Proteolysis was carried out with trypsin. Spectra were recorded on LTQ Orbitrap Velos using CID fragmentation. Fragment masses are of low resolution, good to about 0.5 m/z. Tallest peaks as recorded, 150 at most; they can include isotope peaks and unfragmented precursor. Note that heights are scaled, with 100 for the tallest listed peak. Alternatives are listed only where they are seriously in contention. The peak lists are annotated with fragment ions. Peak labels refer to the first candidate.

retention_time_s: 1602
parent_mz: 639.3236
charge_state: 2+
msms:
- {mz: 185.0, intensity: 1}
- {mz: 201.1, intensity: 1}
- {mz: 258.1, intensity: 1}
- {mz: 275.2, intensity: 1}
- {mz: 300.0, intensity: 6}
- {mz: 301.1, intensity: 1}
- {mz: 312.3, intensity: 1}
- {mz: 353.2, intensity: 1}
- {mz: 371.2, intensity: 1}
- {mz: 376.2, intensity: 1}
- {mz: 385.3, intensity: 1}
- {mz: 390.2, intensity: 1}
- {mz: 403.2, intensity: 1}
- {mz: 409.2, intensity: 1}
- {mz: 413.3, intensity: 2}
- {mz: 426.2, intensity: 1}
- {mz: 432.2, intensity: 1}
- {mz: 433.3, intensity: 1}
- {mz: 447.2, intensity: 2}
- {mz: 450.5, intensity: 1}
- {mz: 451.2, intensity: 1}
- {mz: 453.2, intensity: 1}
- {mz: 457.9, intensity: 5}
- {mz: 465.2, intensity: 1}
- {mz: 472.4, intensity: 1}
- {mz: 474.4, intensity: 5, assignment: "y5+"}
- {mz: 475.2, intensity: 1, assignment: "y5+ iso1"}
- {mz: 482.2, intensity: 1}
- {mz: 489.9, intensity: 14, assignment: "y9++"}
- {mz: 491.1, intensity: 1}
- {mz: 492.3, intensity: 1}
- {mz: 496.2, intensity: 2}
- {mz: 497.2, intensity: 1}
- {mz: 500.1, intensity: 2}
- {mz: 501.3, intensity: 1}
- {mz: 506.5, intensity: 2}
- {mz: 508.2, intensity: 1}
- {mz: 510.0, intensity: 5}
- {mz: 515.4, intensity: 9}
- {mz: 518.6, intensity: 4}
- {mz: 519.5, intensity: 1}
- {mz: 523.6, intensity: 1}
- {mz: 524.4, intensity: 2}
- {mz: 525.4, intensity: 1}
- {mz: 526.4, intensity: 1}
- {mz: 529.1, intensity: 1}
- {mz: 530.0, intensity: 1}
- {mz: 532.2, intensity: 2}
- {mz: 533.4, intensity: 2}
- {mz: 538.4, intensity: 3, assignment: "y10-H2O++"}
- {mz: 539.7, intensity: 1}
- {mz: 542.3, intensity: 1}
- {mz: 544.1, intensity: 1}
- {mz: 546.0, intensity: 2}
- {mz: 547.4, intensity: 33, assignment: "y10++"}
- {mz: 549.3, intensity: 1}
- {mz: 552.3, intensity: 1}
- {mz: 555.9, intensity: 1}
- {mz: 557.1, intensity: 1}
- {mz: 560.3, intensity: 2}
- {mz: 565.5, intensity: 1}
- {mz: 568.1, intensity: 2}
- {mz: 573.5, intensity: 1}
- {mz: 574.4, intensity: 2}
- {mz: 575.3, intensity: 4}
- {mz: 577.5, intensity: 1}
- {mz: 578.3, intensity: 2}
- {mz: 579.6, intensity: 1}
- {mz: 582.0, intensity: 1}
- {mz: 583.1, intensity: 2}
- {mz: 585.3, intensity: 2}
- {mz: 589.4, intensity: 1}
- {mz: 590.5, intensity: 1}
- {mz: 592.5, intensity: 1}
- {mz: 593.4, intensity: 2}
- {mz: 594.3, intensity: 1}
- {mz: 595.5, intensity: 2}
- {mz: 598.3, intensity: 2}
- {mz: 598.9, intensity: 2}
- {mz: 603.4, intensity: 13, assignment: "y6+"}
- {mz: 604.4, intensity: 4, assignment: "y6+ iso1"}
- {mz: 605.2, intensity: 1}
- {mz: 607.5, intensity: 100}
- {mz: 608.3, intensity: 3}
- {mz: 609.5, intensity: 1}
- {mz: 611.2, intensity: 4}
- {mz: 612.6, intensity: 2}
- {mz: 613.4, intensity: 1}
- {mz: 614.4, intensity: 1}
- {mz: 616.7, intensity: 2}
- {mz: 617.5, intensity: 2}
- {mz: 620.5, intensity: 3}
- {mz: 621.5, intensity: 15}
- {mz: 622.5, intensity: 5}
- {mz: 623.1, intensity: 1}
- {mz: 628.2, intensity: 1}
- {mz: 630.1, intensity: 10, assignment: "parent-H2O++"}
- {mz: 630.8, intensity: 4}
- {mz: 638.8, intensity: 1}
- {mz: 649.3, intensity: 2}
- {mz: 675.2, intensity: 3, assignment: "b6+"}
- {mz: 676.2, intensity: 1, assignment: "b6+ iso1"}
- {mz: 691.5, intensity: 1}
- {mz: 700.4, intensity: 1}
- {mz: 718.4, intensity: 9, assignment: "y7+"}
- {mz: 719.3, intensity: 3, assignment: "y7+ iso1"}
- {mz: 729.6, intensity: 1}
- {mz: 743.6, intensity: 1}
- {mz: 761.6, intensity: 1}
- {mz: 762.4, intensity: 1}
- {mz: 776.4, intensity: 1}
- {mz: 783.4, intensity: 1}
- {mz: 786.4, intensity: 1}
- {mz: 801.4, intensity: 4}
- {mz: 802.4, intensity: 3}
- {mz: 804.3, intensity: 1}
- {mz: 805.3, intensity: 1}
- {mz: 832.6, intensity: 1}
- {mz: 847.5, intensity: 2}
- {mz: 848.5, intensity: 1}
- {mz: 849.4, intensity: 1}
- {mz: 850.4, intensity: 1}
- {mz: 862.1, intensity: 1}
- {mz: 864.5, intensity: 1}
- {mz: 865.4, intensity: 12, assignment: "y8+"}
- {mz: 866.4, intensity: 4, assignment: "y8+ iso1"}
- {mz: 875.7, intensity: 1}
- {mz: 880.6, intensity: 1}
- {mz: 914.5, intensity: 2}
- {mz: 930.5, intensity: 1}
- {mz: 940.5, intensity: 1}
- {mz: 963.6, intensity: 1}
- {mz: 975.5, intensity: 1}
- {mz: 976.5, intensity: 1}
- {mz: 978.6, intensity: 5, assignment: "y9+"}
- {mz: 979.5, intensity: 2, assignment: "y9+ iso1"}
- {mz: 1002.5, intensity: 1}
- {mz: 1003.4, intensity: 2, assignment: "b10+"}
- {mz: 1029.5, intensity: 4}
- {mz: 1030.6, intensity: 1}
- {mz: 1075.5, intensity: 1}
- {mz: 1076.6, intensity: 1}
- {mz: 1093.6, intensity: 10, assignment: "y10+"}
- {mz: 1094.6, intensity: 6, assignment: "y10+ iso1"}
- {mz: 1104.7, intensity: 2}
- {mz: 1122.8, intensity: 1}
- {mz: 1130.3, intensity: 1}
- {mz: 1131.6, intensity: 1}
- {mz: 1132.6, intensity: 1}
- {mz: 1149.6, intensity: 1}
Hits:
  AIDLM[Oxidation]DEAGAKK (0.99)
Modifications: oxidation on M5
Formula: C53H92N14O20S
Theoretical neutral mass: 1276.6333 Da
Precursor error: -0.5 ppm
Matched intensity: 31%
Cleavages seen: 7 of 11
Precursor neutral mass: 1276.633 Da
Residues the ladder does not order: A1-I2, A8-A10